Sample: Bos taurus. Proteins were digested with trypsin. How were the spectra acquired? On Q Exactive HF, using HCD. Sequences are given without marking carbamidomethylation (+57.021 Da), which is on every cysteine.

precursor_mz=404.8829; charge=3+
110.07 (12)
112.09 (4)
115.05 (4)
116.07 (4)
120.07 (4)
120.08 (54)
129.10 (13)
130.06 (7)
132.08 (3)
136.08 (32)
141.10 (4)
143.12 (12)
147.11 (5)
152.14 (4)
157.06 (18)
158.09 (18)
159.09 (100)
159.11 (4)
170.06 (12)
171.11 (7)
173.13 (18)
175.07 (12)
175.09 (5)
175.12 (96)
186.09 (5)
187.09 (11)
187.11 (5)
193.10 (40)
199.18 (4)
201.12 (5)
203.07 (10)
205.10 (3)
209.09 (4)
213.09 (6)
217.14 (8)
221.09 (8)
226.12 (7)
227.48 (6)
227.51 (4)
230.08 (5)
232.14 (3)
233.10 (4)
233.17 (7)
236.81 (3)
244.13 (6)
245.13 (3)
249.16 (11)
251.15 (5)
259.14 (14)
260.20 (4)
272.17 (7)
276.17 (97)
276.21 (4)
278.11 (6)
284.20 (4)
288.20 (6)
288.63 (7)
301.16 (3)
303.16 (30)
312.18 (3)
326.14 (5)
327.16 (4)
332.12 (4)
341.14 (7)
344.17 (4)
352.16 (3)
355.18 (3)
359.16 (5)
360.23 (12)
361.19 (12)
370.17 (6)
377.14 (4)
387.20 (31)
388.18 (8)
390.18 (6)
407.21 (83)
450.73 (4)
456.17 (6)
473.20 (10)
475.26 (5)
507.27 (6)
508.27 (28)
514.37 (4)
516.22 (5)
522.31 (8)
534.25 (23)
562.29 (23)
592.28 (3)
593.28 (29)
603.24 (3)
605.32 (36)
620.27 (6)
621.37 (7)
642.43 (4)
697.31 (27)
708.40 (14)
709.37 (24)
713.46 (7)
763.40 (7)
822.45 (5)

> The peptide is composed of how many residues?
The peptide has 11 residues.

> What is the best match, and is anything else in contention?
GYGIIFSN(+0.98)GKR
Assignment confidence: 99%

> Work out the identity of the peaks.
imm R-NH3: 112.09
imm F: 120.08
imm Y: 136.08
y(1)-NH3: 158.09
y(1): 175.12
a(2): 193.10
b(2): 221.09
b(3): 278.11
y(6) 2+: 355.18
y(3): 360.23
int. SN(+0.98)GK: 388.18
y(4): 475.26
y(5): 562.29
y(6): 709.37
y(7): 822.45

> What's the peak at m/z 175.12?
The ion y(1) accounts for m/z 175.12: the last residue (R), charge 1+.

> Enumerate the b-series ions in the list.
b2 and b3.